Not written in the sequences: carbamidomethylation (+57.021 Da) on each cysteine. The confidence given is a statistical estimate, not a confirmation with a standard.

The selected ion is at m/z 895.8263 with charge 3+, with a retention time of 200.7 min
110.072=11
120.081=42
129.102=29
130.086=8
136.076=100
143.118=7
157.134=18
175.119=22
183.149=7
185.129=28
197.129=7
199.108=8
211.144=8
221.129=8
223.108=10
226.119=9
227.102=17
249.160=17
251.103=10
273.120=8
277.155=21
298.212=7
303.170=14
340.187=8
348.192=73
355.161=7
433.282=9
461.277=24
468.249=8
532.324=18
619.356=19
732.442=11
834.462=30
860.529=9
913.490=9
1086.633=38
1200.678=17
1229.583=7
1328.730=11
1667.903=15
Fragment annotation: y1 at 175.119, y4 at 532.324, y5 at 619.356, y6 at 732.442, y7 at 860.529, y9 at 1086.633, y10 at 1200.678, y11 at 1328.730, y14 at 1667.903, y14^2+ at 834.462, y16^2+ at 913.490, b2 at 185.129, b3 at 348.192, b4 at 461.277, a2 at 157.134, a4 at 433.282, int(PI-CO) at 183.149, int(TP) at 199.108, int(PI) at 211.144, int(PE) at 227.102, int(LY-CO) at 249.160, int(TNG) at 273.120, int(LY) at 277.155, int(LIA) at 298.212, int(PEL) at 340.187, int(PELQ) at 468.249, Imm-F at 120.081, Imm-Y at 136.076
Best candidate: ALYLIATNGTPELQNPEKLSPIFR (prob. 0.99)
Mods: none; Monoisotopic mass: 2684.4538 Da; Precursor mass error: +1.2 ppm; Bond coverage: 13 of 23; Protein: Serine/threonine-protein kinase PAK 2 (PAK2, Q13177); Residues: 451-474; Observed mass: 2684.457 Da; Order not fixed by the main ion series: A1-L2, I5-N8, G9-T10, P11-L13, P16-E17, P21-F23

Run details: Source species: Homo sapiens. Conditions of this sample: material: peripheral blood mononuclear cells; treatment: untreated control; extract: nuclear proteins; method: Q Exactive LC-MS/MS. Digest: trypsin. Fragmentation: HCD.